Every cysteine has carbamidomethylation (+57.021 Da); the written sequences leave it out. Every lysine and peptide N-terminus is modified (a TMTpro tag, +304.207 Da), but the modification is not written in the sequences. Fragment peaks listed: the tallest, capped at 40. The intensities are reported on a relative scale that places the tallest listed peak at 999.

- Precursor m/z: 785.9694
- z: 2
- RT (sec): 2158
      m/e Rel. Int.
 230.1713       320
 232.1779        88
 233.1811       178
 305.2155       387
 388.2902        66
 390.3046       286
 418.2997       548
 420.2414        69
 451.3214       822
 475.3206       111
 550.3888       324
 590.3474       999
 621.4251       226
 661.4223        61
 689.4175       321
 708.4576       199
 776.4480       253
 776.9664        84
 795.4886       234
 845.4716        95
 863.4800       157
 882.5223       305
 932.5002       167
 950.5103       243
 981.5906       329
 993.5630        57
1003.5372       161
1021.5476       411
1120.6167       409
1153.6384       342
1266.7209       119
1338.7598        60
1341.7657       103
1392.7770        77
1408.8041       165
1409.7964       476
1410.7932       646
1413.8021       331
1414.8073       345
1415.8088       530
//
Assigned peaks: 451.3214 -> y1, 550.3888 -> y2, 621.4251 -> y3, 708.4576 -> y4, 795.4886 -> y5, 882.5223 -> y6, 981.5906 -> y7, 1153.6384 -> y9, 418.2997 -> b1, 475.3206 -> b2, 590.3474 -> b3, 689.4175 -> b4, 776.4480 -> b5, 863.4800 -> b6, 950.5103 -> b7, 1021.5476 -> b8, 1120.6167 -> b9, 845.4716 -> b6-H2O, 932.5002 -> b7-H2O, 1003.5372 -> b8-H2O, 390.3046 -> a1, 661.4223 -> a4, 776.9664 -> p-H2O^2, 305.2155 -> intact tag
Putative peptide: IGDVSSSAVK
Probability correct: 99%
Modifications: only the fixed ones
Monoisotopic mass: 1569.9223 Da
Explained intensity: 67%
Bond coverage: 9 of 9
Protein match: YTH domain-containing family protein 1 (YTHDF1, Q9BYJ9)
Residues: 192-201
Taxon: Homo sapiens
Precursor neutral mass: 1569.924 Da
Residues the ladder does not order: none

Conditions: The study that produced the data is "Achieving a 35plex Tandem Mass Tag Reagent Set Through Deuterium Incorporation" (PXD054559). Organism(s): Homo sapiens. Digested with trypsin. Peptide fragmentation: HCD.